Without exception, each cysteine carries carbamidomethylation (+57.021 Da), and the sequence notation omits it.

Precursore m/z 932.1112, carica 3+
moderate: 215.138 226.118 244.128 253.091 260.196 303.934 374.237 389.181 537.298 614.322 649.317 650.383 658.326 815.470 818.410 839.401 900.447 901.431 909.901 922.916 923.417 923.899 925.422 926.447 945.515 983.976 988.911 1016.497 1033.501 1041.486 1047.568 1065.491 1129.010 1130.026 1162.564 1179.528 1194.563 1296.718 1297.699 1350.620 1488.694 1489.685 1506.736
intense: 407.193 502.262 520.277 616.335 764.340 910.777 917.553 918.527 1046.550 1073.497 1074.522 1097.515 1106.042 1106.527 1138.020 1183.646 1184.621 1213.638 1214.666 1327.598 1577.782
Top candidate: YDKIEDM(+15.99)AM(+15.99)MTHLHEPAVLYNLK - about even / YDKIEDM(+15.99)AMM(+15.99)THLHEPAVLYNLK - less likely / YDKIEDMAM(+15.99)M(+15.99)THLHEPAVLYNLK - less likely
Neutral mass: 2793.312 Da
Ions assigned for the first candidate: 260.20 (y2) | 374.24 (y3) | 537.30 (y4) | 650.38 (y5) | 917.55 (y8) | 1183.65 (y10) | 1296.72 (y11) | 1073.50 (y18 2+) | 1138.02 (y19 2+) | 1194.56 (y20 2+) | 407.19 (b3) | 520.28 (b4) | 649.32 (b5) | 764.34 (b6) | 1129.01 (y19-H2O 2+) | 1162.56 (y20-CH4SO 2+) | 389.18 (b3-H2O) | 502.26 (b4-H2O) | 910.78 (precursor-CH4SO 3+) | 926.45 (precursor-NH3 3+)

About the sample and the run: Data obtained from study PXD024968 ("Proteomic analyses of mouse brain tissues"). The sample originates from Mus musculus. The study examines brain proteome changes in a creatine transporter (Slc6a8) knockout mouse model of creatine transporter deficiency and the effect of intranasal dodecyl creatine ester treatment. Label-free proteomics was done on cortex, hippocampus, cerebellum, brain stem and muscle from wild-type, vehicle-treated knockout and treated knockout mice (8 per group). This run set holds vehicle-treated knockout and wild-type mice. Protease: trypsin. Spectra were acquired by HCD fragmentation; the instrument was Q Exactive HF.